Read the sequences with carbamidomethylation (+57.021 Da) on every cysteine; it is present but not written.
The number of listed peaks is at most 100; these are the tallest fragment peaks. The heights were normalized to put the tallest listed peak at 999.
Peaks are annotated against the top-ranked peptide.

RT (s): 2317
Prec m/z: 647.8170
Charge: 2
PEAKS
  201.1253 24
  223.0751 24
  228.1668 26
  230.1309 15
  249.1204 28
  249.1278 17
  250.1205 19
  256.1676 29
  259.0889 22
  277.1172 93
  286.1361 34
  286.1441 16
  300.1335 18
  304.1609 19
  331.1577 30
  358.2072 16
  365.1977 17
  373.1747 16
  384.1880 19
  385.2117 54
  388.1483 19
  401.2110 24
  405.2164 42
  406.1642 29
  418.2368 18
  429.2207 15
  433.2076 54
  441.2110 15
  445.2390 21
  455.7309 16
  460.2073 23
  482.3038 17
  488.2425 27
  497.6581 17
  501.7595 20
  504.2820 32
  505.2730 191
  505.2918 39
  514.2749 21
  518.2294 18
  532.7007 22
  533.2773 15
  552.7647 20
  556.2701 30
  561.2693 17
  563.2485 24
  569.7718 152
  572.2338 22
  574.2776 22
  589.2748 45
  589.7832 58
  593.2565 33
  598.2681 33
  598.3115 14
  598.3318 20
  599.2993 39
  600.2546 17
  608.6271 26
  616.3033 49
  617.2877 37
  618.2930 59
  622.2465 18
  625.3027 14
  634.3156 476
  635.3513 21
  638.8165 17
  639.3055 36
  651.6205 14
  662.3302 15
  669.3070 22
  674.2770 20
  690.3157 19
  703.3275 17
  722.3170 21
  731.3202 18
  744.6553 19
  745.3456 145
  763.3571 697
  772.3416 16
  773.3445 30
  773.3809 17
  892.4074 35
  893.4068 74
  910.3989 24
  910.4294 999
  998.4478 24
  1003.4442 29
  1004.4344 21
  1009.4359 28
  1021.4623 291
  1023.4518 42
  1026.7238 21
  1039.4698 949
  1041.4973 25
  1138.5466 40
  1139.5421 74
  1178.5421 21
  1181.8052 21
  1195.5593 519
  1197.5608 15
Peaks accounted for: y3 +KDR (418.24) | y4 +S (505.27) | y5 +E (634.32) | y6 +E (763.36) | y7 +F (910.43) | y8 +E (1039.47) | y9 +V (1138.55) | y9++ (569.77) | y10 +G (1195.56) | b3 +VGV (256.17) | b4 +E (385.21) | y3-NH3 (401.21) | y4-NH3 (488.24) | y5-H2O (616.30) | y5-NH3 (617.29) | y6-H2O (745.35) | y6-H2O++ (373.17) | y7-H2O (892.41) | y7-NH3 (893.41) | y8-H2O (1021.46) | y10-NH3 (1178.54) | y10-H2O++ (589.27) | precursor-H2O++ (638.82) | precursor-NH3++ (639.31) | int(EF) (277.12) | int(EFE-H2O) (388.15) | int(EFE) (406.16) | int(GVEF) (433.21) | int(ESKD) (460.21)
Best match: VGVEFEESKDR
Probability correct: 0.99
PTMs: none; Chemical formula: C55H87N15O21; Precursor mass error: -0.5 ppm; Explained intensity: 75%; Backbone bonds with an ion: 8 of 10; Organism: Schizosaccharomyces pombe; Observed mass: 1293.619 Da

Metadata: The sample was prepared from Schizosaccharomyces pombe 927. Recorded for this sample: material: mitochondria; extract: anti-cMyc immunoprecipitate. Proteins were subjected to digestion with trypsin. Acquisition was done on timsTOF Pro.